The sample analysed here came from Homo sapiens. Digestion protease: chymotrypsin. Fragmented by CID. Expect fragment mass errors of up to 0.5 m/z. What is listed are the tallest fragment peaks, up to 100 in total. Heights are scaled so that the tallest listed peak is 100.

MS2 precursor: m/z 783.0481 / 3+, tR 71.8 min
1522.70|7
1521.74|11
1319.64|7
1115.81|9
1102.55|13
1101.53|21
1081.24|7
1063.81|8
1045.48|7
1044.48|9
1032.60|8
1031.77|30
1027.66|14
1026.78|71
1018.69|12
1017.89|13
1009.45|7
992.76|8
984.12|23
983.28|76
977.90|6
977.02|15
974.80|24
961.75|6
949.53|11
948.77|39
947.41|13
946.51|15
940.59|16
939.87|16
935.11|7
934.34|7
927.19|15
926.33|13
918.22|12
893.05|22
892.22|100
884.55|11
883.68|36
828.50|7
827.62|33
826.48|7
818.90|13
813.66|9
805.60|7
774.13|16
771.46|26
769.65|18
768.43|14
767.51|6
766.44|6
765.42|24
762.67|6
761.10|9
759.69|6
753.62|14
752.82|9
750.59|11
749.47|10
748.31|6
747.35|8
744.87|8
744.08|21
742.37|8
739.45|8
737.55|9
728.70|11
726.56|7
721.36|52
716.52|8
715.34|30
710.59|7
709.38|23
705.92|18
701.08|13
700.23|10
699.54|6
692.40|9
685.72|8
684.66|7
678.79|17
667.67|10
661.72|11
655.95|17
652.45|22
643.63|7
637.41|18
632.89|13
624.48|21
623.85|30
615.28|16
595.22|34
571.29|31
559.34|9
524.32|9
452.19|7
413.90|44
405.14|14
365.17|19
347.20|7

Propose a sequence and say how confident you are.
RERRLDYQEGPPGVEISC[+57.0215]W (confident)

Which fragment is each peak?
  892.22 b15++
  983.28 b17-H2O++
  413.90 b6++
  948.77 b16++
  595.22 b15+++
  827.62 b14++
  1031.77 y17++
  623.85 b9++
  652.45 b10++
  1101.53 y10
  365.17 y2
  632.89 b16+++
  701.08 b11++
  1102.55 y10 13C
  1521.74 y13
  749.47 b12++
  559.34 b8++
  1044.48 y9
  826.48 b6
  452.19 y3
  1045.48 y9 13C
  1522.70 y13 13C